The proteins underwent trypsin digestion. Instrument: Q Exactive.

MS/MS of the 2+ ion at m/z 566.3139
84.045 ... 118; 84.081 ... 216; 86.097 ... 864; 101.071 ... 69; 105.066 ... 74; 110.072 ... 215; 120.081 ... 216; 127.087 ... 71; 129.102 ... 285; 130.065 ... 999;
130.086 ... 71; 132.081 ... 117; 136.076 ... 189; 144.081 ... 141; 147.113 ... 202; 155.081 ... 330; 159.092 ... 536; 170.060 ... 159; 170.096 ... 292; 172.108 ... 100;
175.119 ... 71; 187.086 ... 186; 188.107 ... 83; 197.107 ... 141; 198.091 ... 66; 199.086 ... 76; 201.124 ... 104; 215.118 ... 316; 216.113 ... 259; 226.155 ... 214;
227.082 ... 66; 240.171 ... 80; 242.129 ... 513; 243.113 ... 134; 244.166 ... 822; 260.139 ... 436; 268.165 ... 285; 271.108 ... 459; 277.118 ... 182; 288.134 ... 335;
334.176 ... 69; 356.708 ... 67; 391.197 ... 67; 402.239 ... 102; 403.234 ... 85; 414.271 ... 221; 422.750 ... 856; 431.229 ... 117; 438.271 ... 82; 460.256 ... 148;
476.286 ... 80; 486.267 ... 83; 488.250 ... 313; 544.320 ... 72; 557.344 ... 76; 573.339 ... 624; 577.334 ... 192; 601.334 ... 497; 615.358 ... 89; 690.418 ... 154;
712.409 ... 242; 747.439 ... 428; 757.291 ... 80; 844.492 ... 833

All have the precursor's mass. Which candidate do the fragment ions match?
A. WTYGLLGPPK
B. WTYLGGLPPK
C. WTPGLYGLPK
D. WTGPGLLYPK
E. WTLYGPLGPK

C fits best.

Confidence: confident, 99%
Fragment ions:
m/z 84.081: Imm-K-NH3
m/z 86.097: Imm-L/I
m/z 129.102: y1-H2O+
m/z 130.086: y1-NH3+
m/z 136.076: Imm-Y
m/z 147.113: y1+
m/z 159.092: Imm-W
m/z 226.155: y2-H2O+
m/z 244.166: y2+
m/z 260.139: a2+
m/z 268.165: internal PGL
m/z 288.134: b2+
m/z 334.176: internal GLY
m/z 391.197: internal GLYG
m/z 414.271: y4+
m/z 422.750: y8++
m/z 431.229: internal PGLY
m/z 488.250: internal PGLYG
m/z 577.334: y5+
m/z 601.334: internal PGLYGL
m/z 690.418: y6+
m/z 747.439: y7+
m/z 844.492: y8+